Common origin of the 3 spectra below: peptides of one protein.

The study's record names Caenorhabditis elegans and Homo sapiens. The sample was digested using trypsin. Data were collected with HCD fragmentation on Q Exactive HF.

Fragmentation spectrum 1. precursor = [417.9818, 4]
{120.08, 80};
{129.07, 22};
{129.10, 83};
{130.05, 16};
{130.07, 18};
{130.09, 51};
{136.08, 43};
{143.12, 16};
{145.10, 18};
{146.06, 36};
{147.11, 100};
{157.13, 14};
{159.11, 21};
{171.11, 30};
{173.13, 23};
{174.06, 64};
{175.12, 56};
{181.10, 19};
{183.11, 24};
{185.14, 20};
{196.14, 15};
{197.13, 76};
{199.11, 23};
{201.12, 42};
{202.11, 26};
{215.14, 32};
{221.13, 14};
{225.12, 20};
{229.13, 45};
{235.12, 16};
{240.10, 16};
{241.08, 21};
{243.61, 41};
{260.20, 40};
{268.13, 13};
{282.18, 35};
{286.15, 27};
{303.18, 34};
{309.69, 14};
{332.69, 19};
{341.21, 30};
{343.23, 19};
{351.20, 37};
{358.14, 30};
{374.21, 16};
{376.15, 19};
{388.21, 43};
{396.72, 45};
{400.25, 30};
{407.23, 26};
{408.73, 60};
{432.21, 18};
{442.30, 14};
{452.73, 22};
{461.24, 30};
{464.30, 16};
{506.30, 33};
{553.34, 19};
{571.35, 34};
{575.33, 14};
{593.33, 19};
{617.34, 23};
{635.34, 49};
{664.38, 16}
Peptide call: KVHGLEQEIEVM[Oxidation]LK
Match probability: 99%
Next best: nothing close
Marked peaks:
129.10 → y1-H2O
130.09 → y1-NH3
147.11 → y1
260.20 → y2
332.69 → b6^2+
343.23 → y3-CH4SO
358.14 → internal EVM[Oxidation]-H2O
376.15 → internal EVM[Oxidation]
388.21 → b7-NH3^2+
396.72 → b7^2+
407.23 → y3
442.30 → y4-CH4SO
452.73 → b8-NH3^2+
461.24 → b8^2+
506.30 → y4
571.35 → y5-CH4SO
617.34 → y5-H2O
635.34 → y5
664.38 → b6

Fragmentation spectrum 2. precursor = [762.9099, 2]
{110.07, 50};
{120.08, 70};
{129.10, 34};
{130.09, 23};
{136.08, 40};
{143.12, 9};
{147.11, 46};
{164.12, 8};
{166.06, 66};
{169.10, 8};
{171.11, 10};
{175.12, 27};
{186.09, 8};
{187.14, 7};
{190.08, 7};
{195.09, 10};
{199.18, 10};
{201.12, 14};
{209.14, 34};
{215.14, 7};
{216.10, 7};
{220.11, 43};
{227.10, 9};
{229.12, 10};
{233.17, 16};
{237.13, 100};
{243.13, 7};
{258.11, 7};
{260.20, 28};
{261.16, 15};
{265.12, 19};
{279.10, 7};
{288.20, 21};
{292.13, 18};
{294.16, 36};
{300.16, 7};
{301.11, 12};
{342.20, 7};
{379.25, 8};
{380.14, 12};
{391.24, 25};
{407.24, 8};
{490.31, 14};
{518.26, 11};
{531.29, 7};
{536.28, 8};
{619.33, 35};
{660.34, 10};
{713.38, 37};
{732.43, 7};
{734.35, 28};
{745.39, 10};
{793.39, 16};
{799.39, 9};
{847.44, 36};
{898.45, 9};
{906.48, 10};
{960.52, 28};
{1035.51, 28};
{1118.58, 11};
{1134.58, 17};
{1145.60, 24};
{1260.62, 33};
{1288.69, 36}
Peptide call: VHGLEQEIEVMLK
Match probability: 99%
Next best: nothing close
Marked peaks:
110.07 → imm H
129.10 → y1-H2O
130.09 → y1-NH3
143.12 → internal GL-CO
147.11 → y1
171.11 → internal GL
195.09 → internal HG
201.12 → internal EV-CO
209.14 → a2
215.14 → internal LE-CO
229.12 → internal EV
237.13 → b2
243.13 → internal LE
258.11 → internal EQ
260.20 → y2
294.16 → b3
300.16 → internal GLE
342.20 → internal IEV
379.25 → a4
391.24 → y3
407.24 → b4
490.31 → y4
518.26 → b9^2+
536.28 → b5
713.38 → y12^2+
732.43 → y6
793.39 → b7
906.48 → b8
1035.51 → b9
1118.58 → y9
1134.58 → b10
1288.69 → y11

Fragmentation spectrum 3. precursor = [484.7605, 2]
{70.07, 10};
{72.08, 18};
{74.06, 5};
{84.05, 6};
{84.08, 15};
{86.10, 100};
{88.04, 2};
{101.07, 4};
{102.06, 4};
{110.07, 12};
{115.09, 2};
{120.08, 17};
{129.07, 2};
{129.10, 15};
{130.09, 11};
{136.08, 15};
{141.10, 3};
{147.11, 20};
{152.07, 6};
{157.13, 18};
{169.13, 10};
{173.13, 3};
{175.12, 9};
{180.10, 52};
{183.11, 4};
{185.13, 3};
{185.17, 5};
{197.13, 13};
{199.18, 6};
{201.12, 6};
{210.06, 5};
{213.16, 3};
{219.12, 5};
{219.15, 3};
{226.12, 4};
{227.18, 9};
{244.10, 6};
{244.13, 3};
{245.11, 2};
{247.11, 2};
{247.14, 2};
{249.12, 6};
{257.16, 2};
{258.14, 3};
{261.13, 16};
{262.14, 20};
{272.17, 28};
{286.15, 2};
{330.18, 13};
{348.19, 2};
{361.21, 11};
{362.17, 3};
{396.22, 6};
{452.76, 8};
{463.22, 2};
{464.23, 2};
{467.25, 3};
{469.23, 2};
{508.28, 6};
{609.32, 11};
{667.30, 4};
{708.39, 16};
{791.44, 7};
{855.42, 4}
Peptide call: LM[Oxidation]VTFVDK
Match probability: 99%
Next best: nothing close
Marked peaks:
72.08 → imm V
74.06 → imm T
84.08 → imm K-NH3
86.10 → imm L/I
88.04 → imm D
120.08 → imm F
129.10 → y1-H2O
130.09 → y1-NH3
147.11 → y1
173.13 → internal VT-CO
183.11 → internal VT-H2O
197.13 → b2-CH4SO
201.12 → internal VT
219.12 → internal M[Oxidation]V-CO
219.15 → internal FV-CO
244.13 → y2-H2O
245.11 → y2-NH3
247.11 → internal M[Oxidation]V
247.14 → internal FV
249.12 → internal TF
261.13 → b2
262.14 → y2
330.18 → internal VTF-H2O
348.19 → internal VTF
361.21 → y3
362.17 → internal FVD
452.76 → prec-CH4SO^2+
463.22 → internal TFVD
508.28 → y4
609.32 → y5
708.39 → y6
855.42 → y7

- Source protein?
  Major sperm protein (vpr-1, O44782, Caenorhabditis elegans).

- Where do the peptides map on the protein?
  LMVTFVDK (120-127), KVHGLEQEIEVMLK (190-203), VHGLEQEIEVMLK (191-203).

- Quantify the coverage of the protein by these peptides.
  Of 245 residues, they cover 22 (9%).